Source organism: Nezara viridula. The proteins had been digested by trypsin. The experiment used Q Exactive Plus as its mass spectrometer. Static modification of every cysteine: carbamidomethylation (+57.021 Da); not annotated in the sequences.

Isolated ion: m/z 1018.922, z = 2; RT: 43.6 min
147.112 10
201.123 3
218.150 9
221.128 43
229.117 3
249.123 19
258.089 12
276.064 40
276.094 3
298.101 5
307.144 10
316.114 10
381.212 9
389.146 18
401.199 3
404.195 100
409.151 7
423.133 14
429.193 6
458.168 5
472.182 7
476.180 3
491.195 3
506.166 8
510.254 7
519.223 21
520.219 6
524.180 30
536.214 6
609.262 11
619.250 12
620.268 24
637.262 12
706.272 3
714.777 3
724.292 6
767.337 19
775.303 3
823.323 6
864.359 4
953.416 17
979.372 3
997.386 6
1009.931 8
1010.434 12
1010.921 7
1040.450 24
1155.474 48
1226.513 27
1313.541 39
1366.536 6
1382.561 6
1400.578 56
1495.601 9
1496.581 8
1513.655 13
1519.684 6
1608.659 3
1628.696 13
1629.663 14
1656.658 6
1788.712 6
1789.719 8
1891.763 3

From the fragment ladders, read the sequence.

Charge 2+ and m/z 1018.922 put the neutral mass of the precursor at 2035.829 Da.

With water plus a proton (19.018) as the starting point, the y ladder from the C-terminus reads:
y1 147.112: +128.094 = K
y2 307.144: +160.032 = C(+57.02)
y3 404.195: +97.051 = P
y4 519.223: +115.028 = D
y5 620.268: +101.045 = T
y6 767.337: +147.069 = F
y7 953.416: +186.079 = W
y8 1040.450: +87.034 = S
y9 1155.474: +115.024 = a mass that would fit D
y10 1226.513: +71.039 = A
y11 1313.541: +87.028 = S
y12 1400.578: +87.037 = S
y13 1513.655: +113.077 = L/I
y14 1628.696: +115.041 = D
y15 1788.712: +160.016 = C(+57.02)
The gap from the last y ion to the whole peptide (MH+) is 248.12, which corresponds to a gap that fits F + T (order open)

b series, read from the N-terminus, beginning at a proton (1.007):
b2 249.123: +248.116 = a gap that fits F + T (order open)
b3 409.151: +160.028 = C(+57.02)
b4 524.180: +115.029 = D
b5 637.262: +113.082 = L/I
b6 724.292: +87.030 = S
b? 997.386: +273.094 = a gap that fits S + W (order open)

Partial sequence: [248.116]CDLSSA[115.024]SWFTDPCK. I and L are not distinguished.

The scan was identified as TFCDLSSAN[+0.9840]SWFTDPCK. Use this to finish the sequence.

248.116 Da is TF, whose residues add up to 248.116.
115.024 Da is N[+0.9840], whose residues add up to 115.027.
Total: 2035.829 Da calculated, 2035.829 Da from the precursor.

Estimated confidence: 99%
Peak assignments:
404.195	y3
1400.578	y12
1155.474	y9
221.128	a2
276.064	internal CD
1313.541	y11
524.180	b4
1226.513	y10
1040.450	y8
620.268	y5
519.223	y4
249.123	b2
767.337	y6
389.146	internal CDL
953.416	y7
423.133	internal FCD
1628.696	y14
1513.655	y13
258.089	internal PC
637.262	b5
619.250	b5-H2O
307.144	y2
147.112	y1
1789.719	y15 isotope
506.166	b4-H2O
409.151	b3
724.292	b6
1382.561	y12-H2O
536.214	internal FCDL
1788.712	y15
997.386	b9
864.359	b8-H2O
979.372	b9-H2O
476.180	internal CDLS
229.117	internal DL
201.123	internal LS